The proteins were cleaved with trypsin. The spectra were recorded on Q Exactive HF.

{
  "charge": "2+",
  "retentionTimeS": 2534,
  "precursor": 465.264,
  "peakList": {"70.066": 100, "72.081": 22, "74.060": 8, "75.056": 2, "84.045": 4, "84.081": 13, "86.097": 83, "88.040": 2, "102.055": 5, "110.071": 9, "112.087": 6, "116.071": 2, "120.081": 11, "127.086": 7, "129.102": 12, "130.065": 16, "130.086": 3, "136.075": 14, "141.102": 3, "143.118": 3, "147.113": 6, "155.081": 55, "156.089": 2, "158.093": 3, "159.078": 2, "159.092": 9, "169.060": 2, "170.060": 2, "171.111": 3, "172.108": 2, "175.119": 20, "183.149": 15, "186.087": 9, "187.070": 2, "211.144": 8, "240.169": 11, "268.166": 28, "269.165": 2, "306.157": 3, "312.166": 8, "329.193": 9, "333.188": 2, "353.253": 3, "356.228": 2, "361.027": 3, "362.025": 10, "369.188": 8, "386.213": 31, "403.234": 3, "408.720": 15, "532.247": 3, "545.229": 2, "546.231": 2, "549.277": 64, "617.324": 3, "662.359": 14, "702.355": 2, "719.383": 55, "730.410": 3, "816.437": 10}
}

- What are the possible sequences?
  1. LPGIYGPGR	near certain, 99%

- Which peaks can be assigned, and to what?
  y1 175.119 | y3 329.193 | y4 386.213 | y5 549.277 | y6 662.359 | y7 719.383 | y8 816.437 | y8²⁺ 408.720 | b2 211.144 | b3 268.166 | y1-NH3 158.093 | y3-NH3 312.166 | y4-NH3 369.188 | y5-NH3 532.247 | y7-NH3 702.355 | a2 183.149 | a3 240.169 | internal-PG-CO 127.086 | internal-GI-CO 143.118 | internal-PG 155.081 | internal-GI 171.111 | immonium P 70.066 | immonium L/I 86.097 | immonium R-NH3 112.087 | immonium Y 136.075

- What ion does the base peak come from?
  The ion at m/z 70.066 is immonium P, corresponding to the immonium ion of proline.